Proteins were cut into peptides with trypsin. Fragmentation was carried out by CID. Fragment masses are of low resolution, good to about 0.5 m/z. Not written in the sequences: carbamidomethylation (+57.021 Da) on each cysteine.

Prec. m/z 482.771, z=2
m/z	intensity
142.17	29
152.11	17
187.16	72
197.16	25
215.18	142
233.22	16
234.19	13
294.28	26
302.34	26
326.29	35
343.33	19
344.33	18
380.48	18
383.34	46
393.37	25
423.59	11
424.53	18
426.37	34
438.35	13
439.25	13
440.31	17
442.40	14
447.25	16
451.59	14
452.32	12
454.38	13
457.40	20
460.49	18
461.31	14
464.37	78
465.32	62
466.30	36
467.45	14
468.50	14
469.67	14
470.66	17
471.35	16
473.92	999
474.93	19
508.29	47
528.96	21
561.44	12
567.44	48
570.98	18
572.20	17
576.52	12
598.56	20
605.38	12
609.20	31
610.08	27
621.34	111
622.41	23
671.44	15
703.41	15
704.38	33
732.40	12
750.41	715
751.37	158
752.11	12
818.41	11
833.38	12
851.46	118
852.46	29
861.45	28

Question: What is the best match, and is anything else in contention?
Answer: LTELDVFK [0.99]

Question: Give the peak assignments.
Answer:
187.16: a2
197.16: b2-H2O
215.18: b2
294.28: y2
326.29: b3-H2O
393.37: y3
426.37: y7++
457.40: b4
473.92: p-H2O++
508.29: y4
621.34: y5
622.41: y5 M+1
750.41: y6
751.37: y6 M+1
851.46: y7
852.46: y7 M+1

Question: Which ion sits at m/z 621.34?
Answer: At m/z 621.34 the ion is y5, which denotes the last 5 residues (LDVFK), charge 1+.

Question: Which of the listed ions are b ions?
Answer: b2 and b4.